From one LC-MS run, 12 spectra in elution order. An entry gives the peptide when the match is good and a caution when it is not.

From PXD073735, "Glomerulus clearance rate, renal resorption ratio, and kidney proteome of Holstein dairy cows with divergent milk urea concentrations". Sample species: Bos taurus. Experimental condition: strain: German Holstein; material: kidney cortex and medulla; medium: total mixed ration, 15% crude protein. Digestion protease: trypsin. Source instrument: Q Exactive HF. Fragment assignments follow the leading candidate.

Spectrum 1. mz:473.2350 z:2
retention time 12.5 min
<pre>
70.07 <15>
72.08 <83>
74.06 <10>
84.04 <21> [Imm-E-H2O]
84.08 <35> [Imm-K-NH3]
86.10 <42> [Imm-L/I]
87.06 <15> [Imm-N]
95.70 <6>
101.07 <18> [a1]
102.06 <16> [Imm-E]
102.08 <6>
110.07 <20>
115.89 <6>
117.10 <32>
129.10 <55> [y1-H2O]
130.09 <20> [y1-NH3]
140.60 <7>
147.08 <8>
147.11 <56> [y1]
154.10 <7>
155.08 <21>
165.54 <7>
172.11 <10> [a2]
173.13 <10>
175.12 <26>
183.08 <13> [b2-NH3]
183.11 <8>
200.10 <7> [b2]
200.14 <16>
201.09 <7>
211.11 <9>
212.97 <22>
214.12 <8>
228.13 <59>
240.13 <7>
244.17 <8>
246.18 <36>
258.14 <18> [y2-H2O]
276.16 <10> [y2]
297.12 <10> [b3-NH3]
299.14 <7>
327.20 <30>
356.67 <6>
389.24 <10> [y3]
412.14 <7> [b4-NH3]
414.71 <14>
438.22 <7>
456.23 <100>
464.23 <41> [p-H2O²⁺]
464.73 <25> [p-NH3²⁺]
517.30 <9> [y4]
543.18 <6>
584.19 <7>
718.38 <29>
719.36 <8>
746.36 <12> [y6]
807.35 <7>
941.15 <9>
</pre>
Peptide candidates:
#1 QANDQLEK (fairly high, 90%)
Theoretical neutral mass: 944.4563 Da
Bonds covered: 5 of 7
Protein: Rab GTPase-binding effector protein 1 (RABEP1, F1MQH8)

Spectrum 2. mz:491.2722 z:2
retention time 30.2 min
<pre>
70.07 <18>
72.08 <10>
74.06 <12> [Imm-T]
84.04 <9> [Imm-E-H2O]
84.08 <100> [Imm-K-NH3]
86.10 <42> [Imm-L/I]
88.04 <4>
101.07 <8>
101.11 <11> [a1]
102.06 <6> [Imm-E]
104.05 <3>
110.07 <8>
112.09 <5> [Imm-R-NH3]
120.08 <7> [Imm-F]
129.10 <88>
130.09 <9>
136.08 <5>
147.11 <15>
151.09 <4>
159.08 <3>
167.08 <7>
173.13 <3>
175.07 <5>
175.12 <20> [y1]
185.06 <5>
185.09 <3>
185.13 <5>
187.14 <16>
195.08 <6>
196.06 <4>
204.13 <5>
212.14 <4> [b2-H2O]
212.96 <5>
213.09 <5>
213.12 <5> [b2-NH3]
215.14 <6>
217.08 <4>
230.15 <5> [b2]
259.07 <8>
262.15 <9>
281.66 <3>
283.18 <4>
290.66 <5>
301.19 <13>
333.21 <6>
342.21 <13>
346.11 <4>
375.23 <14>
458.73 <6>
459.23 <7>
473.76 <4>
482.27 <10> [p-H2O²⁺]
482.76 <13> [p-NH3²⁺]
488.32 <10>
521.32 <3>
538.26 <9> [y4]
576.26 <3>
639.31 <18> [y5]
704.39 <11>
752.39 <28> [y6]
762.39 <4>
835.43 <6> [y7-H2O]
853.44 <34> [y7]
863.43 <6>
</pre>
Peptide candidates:
#1 KTLTSFER (fairly high, 90%)
Theoretical neutral mass: 980.5291 Da
Bonds covered: 5 of 7

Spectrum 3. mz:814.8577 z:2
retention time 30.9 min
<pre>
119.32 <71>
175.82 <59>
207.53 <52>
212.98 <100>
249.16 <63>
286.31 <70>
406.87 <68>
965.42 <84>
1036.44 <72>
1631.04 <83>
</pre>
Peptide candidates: unassigned

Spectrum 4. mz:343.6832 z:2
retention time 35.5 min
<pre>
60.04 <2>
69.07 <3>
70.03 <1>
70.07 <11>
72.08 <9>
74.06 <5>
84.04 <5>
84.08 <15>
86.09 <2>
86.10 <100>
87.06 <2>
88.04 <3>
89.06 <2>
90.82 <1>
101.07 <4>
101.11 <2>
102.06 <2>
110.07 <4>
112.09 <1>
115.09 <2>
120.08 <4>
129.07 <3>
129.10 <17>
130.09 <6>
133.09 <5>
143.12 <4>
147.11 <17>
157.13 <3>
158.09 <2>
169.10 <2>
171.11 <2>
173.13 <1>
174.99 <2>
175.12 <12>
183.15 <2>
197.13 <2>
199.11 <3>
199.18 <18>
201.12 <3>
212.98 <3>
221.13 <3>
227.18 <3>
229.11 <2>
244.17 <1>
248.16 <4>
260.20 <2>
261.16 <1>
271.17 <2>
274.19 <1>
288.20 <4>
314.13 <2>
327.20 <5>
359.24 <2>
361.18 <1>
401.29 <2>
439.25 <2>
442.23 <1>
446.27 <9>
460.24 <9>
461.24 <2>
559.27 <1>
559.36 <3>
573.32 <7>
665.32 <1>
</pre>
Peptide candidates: no reliable match

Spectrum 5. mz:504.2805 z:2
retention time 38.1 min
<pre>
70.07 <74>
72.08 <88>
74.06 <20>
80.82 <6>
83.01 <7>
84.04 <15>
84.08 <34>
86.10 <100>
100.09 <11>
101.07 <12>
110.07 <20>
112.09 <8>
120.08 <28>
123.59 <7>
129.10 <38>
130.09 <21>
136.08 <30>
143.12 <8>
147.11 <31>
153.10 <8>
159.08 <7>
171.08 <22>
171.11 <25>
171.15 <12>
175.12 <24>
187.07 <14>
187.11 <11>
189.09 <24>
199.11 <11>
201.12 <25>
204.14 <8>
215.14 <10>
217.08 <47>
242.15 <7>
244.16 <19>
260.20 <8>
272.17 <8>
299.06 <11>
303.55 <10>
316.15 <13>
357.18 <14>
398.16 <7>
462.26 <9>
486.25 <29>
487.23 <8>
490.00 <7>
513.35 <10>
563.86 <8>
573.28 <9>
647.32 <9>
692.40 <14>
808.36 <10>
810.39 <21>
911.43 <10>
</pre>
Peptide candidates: no peptide assigned

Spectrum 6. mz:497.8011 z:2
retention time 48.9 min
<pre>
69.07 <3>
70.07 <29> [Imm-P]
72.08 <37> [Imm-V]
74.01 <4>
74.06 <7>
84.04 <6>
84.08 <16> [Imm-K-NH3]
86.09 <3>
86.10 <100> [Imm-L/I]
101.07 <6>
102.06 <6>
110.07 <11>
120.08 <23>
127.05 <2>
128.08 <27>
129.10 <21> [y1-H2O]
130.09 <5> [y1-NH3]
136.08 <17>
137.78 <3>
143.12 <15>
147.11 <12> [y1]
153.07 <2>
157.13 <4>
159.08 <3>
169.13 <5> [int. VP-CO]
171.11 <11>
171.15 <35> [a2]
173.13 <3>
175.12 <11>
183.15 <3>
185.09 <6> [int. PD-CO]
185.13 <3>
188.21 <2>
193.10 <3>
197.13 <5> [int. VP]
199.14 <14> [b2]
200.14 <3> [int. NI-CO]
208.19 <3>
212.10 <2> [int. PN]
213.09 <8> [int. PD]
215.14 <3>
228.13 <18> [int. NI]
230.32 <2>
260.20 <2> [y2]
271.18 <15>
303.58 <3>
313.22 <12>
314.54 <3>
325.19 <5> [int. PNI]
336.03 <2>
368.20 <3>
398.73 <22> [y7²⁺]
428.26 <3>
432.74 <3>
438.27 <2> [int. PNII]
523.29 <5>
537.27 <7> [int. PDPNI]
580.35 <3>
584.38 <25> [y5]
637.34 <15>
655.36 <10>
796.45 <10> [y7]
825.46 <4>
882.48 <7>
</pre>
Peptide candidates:
#1 VVPDPNIIK (low, 45%)

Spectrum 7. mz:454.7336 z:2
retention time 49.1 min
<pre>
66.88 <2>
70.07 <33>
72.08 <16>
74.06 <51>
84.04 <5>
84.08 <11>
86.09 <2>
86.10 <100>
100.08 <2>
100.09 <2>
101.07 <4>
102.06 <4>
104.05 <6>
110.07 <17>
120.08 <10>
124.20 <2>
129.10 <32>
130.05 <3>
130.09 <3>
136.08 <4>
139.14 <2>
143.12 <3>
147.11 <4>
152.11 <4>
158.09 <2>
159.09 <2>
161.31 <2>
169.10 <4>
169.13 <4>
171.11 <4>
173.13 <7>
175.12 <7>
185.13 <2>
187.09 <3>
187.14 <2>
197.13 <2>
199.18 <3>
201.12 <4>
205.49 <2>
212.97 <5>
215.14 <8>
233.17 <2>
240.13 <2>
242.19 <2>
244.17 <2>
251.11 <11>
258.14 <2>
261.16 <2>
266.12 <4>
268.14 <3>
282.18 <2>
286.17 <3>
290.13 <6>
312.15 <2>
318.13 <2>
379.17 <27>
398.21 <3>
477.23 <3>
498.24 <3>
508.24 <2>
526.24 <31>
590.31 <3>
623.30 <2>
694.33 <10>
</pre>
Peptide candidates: unassigned

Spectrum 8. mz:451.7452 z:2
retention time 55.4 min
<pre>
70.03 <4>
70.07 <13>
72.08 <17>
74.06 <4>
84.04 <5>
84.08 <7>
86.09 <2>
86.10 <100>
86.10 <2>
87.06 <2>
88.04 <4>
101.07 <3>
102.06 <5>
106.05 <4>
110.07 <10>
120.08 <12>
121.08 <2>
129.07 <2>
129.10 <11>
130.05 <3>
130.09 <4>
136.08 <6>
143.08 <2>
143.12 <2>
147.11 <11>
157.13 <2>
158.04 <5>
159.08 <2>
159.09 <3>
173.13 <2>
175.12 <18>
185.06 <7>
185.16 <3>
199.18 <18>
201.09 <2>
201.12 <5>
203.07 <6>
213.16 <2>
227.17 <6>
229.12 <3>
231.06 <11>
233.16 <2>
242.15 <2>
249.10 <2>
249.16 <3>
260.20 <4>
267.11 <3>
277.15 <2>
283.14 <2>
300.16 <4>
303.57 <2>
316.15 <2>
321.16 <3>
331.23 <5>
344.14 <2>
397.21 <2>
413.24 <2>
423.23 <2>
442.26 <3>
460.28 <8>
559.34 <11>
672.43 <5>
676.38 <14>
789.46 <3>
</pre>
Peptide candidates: no peptide assigned

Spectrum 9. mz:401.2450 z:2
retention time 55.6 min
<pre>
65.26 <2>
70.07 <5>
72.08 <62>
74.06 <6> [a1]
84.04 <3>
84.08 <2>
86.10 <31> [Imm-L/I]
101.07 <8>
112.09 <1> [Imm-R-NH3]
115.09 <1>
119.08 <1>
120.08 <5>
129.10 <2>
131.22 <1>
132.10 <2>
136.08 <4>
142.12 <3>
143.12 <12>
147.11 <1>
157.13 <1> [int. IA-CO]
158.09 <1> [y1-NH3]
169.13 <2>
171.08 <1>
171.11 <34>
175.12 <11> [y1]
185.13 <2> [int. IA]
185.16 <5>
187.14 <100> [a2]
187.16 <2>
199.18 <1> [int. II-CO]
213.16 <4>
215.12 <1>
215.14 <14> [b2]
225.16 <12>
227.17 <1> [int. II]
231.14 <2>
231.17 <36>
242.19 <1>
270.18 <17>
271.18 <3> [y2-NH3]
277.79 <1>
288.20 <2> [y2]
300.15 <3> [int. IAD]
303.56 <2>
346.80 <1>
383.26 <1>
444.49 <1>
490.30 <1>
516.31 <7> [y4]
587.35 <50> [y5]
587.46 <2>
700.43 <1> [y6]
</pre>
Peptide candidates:
#1 TIADIIR (medium, 70%)

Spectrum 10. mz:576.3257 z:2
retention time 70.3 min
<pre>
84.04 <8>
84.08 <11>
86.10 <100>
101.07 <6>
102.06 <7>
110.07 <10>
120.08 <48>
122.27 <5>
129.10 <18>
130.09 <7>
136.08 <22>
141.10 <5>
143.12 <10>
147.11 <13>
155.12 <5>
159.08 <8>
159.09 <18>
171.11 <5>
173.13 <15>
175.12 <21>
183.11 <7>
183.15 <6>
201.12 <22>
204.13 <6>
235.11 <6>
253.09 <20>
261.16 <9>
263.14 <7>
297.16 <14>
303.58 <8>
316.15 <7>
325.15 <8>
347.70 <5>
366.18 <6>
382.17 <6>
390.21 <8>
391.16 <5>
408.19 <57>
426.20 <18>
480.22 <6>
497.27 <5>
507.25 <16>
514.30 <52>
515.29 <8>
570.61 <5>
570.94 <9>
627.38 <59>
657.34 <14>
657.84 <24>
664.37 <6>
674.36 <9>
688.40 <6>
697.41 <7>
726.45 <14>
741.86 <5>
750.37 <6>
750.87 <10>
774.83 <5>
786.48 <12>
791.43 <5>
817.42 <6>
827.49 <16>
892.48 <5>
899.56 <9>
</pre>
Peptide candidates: not identified

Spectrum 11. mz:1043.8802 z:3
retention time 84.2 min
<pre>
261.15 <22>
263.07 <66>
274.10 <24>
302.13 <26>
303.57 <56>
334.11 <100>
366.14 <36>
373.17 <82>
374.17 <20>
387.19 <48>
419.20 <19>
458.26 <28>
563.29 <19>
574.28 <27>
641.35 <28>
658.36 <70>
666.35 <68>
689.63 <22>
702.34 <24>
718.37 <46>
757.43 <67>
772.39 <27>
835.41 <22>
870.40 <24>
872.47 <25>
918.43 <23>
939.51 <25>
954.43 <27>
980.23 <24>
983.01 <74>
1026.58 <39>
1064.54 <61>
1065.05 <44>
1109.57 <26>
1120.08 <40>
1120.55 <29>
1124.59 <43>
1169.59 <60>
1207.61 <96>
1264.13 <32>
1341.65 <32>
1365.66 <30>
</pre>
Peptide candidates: not identified

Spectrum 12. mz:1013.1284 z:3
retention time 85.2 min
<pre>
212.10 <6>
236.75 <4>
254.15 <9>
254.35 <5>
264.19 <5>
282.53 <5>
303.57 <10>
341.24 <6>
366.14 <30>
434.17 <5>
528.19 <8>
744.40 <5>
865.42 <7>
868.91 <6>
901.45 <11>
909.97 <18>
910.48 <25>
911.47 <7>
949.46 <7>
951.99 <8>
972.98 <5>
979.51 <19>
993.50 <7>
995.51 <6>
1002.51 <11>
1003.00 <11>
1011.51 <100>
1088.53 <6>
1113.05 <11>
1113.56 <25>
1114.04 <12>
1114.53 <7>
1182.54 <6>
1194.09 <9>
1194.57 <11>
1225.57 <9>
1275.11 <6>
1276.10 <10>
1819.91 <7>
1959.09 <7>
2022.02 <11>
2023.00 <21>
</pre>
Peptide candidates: unknown